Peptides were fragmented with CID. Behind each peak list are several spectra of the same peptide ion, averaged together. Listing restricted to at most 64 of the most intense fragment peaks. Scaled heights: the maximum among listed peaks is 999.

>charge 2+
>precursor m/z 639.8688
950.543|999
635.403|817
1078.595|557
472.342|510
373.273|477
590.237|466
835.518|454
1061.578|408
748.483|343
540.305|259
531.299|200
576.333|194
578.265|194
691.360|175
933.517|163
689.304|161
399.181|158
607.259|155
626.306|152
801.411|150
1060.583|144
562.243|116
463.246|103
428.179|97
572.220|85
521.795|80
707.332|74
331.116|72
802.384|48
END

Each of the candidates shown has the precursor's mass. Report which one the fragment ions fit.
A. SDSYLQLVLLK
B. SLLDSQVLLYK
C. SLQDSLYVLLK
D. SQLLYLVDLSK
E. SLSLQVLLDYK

C, sequence SLQDSLYVLLK. Ion matches (b and y): 2 for A, 2 for B, 7 for C, 1 for D and 1 for E.

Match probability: 0.99
What each peak is:
ion	m/z
y(3) +LLK	373.273
y(4) +V	472.342
y(5) +Y	635.403
y(6) +L	748.483
y(7) +S	835.518
y(8) +D	950.543
y(9) +Q	1078.595
y(8)-17	933.517
y(9)-18	1060.583
y(9)-17	1061.578
b(6)-18	626.306
internal-QDS	331.116
internal-SLYV	463.246